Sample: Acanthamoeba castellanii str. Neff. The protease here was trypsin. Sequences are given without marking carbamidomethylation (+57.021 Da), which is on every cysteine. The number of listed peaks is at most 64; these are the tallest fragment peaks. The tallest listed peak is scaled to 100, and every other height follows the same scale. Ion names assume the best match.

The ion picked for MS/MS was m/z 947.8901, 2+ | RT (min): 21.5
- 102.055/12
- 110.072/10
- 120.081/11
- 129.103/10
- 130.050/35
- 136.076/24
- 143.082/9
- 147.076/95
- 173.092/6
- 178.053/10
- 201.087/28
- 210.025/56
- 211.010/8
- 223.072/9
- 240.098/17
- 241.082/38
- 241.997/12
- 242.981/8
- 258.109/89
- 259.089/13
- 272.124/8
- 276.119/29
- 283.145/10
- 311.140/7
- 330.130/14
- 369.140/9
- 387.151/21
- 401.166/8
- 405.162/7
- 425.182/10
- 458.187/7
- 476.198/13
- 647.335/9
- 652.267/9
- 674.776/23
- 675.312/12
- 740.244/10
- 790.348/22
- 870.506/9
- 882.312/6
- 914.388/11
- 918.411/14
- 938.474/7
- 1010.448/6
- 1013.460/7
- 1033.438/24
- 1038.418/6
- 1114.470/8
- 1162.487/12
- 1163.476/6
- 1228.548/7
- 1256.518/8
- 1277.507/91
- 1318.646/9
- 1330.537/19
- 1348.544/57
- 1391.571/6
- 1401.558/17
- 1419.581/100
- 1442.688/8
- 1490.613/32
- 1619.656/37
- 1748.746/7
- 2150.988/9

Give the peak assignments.
1419.581	b12+
147.076	y1+
1277.507	b10+
258.109	y2-H2O+
1348.544	b11+
1619.656	b14+
130.050	y1-NH3+
1490.613	b13+
276.119	y2+
201.087	int. AE
1033.438	b8+
136.076	imm(Y)
674.776	b11++
790.348	b6+
387.151	y3-H2O+
1330.537	b11-H2O+
918.411	b7+
330.130	int. AEE
259.089	y2-NH3+
476.198	y4+
102.055	imm(E)
1162.487	b9+
120.081	imm(F)
283.145	a2+
425.182	b3+
110.072	imm(H)
143.082	int. AA
401.166	int. AAEE
272.124	int. AAE
458.187	y4-H2O+
311.140	b2+
405.162	y3+
173.092	int. AE-CO

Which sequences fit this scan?
YFNIHDQDEDAAAEEQ (confident)

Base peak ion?
The signal at m/z 1419.581 corresponds to b12+, namely the first 12 residues (YFNIHDQDEDAA), charge 1+.

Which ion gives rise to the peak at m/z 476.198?
m/z 476.198, ion y4+, the last 4 residues (AEEQ), charge 1+.